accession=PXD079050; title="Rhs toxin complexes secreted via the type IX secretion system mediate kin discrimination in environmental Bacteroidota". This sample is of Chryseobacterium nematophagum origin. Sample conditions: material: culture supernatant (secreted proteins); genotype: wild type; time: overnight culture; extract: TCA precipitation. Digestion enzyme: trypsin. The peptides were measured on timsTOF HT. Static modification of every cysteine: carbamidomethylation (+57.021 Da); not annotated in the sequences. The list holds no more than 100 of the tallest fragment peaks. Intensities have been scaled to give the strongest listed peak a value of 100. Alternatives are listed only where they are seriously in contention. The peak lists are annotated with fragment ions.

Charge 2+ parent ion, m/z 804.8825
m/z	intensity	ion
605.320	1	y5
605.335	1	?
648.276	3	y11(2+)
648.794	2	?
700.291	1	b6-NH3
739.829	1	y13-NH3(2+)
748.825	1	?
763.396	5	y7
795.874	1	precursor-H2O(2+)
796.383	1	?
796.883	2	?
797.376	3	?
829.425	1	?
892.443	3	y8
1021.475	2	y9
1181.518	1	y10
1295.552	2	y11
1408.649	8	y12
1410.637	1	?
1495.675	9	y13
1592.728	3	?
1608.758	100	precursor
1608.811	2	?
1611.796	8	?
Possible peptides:
1) ISLNCEESASNKQ(deam)K (tentative)
2) ISLNCEESASN(deam)KQK (speculative)
These differ only in where the modification sits.
Precursor neutral mass: 1607.750 Da